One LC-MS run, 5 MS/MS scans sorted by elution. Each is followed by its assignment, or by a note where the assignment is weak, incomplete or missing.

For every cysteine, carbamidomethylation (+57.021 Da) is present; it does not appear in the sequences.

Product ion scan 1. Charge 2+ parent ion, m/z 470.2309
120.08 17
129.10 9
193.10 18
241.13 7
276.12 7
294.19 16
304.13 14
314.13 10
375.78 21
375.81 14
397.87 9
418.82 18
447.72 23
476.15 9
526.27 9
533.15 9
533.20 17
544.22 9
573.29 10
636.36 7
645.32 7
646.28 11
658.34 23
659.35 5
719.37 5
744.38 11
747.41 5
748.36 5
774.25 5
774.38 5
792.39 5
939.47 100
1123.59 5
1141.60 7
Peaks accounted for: nothing assigned
Rank 1: no peptide assigned

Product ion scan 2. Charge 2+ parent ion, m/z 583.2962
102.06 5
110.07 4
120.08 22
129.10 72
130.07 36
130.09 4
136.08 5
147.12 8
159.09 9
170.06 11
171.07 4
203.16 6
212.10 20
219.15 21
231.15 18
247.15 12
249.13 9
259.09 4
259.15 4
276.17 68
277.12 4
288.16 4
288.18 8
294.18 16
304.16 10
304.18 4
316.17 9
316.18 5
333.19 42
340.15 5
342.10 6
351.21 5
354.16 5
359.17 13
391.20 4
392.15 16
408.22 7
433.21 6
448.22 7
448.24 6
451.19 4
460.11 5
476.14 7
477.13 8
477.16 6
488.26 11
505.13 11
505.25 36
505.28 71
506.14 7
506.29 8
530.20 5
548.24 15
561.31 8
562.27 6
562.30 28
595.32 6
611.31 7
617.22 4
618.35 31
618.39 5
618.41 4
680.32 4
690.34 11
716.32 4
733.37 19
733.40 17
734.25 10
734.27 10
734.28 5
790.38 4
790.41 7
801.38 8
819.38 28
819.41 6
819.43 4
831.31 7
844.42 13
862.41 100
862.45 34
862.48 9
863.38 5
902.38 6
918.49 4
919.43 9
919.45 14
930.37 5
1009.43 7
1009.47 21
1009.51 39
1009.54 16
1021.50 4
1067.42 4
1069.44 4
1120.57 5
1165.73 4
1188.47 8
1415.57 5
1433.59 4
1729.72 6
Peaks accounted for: nothing assigned
Rank 1: not identified

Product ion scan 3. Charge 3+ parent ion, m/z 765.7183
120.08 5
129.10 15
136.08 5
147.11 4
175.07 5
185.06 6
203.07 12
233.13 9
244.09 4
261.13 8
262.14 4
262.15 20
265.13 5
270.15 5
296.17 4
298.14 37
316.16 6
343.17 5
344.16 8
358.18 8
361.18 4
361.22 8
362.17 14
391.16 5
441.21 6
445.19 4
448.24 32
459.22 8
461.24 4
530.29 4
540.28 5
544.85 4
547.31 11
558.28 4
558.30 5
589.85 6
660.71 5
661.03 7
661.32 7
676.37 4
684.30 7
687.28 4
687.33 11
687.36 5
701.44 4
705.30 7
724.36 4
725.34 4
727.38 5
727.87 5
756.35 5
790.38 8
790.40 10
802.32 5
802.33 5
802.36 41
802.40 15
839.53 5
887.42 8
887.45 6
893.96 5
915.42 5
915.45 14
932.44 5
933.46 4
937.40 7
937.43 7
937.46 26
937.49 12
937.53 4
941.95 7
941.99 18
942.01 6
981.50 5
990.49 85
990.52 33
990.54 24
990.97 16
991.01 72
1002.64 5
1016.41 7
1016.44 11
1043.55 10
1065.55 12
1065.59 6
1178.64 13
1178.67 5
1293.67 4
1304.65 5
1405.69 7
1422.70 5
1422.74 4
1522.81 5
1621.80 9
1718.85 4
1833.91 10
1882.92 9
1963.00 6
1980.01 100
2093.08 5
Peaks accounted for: 147.11 = y1 +K, 262.14 = y2 +D, 448.24 = y4 +SV, 547.31 = y5 +V, 790.40 = y7 +NE, 937.46 = y8 +F, 1065.55 = y9 +K, 1178.64 = y10 +L, 1293.67 = y11 +D, 1422.70 = y12 +E, 1882.92 = y16, 941.99 = y16^2+, 1980.01 = y17 +P, 990.49 = y17^2+, 2093.08 = y18 +L, 727.38 = y19^3+ +S, 203.07 = b2 +DS, 316.16 = b3 +L, 129.10 = y1-18, 1405.69 = y12-17, 933.46 = y16-17^2+, 1963.00 = y17-17, 981.50 = y17-18^2+, 185.06 = b2-18, 298.14 = b3-18, 756.35 = b7-18, 915.45 = b16-18^2+, 175.07 = a2, 233.13 = internal PY-28, 244.09 = internal NE, 261.13 = internal PY, 344.16 = internal PYT-18, 358.18 = internal PPY, 362.17 = internal PYT, 391.16 = internal FNE, 459.22 = internal PPYT, 461.24 = internal PYTV, 120.08 = imm(F)
Rank 1: DSLPPYTVEDLKFNEVSVDK
Confidence in the match: high, 99%
Next best: n/a
Modifications: none

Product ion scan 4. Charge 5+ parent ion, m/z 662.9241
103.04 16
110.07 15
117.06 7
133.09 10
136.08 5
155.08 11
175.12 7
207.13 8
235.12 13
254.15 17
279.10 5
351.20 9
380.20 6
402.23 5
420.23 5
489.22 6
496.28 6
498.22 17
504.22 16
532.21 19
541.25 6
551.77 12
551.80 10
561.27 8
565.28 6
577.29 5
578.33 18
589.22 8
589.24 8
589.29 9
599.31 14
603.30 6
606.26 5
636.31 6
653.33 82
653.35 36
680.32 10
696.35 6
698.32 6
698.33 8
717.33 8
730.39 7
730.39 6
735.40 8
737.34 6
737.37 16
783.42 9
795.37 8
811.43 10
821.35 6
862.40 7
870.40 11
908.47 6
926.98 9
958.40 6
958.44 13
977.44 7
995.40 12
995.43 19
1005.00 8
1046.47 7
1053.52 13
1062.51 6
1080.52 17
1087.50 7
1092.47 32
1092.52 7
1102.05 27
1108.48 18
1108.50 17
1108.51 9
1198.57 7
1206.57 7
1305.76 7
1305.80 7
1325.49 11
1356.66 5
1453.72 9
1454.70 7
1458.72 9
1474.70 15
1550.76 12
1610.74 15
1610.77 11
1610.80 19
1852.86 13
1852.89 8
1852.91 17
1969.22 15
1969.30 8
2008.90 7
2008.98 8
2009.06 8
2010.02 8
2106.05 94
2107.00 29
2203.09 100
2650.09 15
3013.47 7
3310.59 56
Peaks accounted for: 175.12 = y1 +R, 653.33 = y5, 599.31 = y10^2+, 737.37 = y12^2+ +FE, 1610.77 = y13 +H, 870.40 = y14^2+ +E, 1852.89 = y15 +L, 2008.98 = y17 +GV, 1005.00 = y17^2+, 2106.05 = y18 +P, 1053.52 = y18^2+, 2203.09 = y19 +P, 1102.05 = y19^2+, 3013.47 = y26, 532.21 = b5, 589.24 = b6 +G, 717.33 = b7 +K, 995.43 = b9 +YD, 498.22 = b9^2+, 1108.50 = b10 +L, 680.32 = b13^2+ +PPG, 1458.72 = b14 +V, 636.31 = y5-17, 862.40 = b8-18, 489.22 = b9-18^2+, 155.08 = a2, 504.22 = a5, 1080.52 = a10, 3310.59 = prec, 207.13 = internal PH-28, 235.12 = internal PH, 254.15 = internal PGV, 351.20 = internal PPGV, 380.20 = internal LEH, 698.33 = internal PHGKYD, 110.07 = imm(H), 136.08 = imm(Y)
Rank 1: (pyro)-QADPHGKYDLPPGVLEHFETATRDPSFFR
Confidence in the match: high, 99%
Next best: n/a
Modifications: cyclisation to pyroglutamate on the N-terminus

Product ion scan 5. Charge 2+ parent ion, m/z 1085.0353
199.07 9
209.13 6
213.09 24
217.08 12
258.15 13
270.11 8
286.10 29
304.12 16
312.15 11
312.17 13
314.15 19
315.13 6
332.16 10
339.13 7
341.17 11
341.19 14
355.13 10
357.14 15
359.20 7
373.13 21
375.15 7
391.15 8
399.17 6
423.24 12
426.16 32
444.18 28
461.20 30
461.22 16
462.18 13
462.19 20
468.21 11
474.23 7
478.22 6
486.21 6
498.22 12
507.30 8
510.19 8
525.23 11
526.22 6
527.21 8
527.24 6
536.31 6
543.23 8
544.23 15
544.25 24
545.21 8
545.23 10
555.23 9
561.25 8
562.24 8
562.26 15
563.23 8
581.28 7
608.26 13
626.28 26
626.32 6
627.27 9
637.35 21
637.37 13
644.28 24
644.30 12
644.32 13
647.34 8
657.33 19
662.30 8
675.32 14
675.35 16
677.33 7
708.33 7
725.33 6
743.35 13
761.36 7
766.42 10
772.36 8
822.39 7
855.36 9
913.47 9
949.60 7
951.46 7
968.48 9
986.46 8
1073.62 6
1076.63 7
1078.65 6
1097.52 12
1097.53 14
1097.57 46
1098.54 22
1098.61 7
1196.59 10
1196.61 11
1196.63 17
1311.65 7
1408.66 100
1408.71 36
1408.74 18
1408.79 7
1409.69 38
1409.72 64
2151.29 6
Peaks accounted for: 536.31 = y4, 637.35 = y5 +T, 913.47 = y7 +FE, 1097.57 = y9 +PS, 1196.61 = y10 +V, 1311.65 = y11 +D, 1408.71 = y12 +P, 304.12 = b3 +SSE, 391.15 = b4 +S, 462.18 = b5 +A, 561.25 = b6 +V, 662.30 = b7 +T, 761.36 = b8 +V, 258.15 = y2-18, 286.10 = b3-18, 373.13 = b4-18, 444.18 = b5-18, 543.23 = b6-18, 644.30 = b7-18, 743.35 = b8-18, 332.16 = internal PSF, 375.15 = internal SESA, 461.20 = internal PSFE
Rank 1: SSESAVTVPDVPSFETLFEK
Confidence in the match: high, 98%
Next best: n/a
Modifications: none

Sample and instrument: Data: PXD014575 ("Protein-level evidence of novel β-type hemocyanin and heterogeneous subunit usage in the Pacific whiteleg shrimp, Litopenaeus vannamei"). organism=Penaeus vannamei. Experimental condition: material: hemolymph. Digestion of the proteins employed trypsin. The data come from TripleTOF 5600.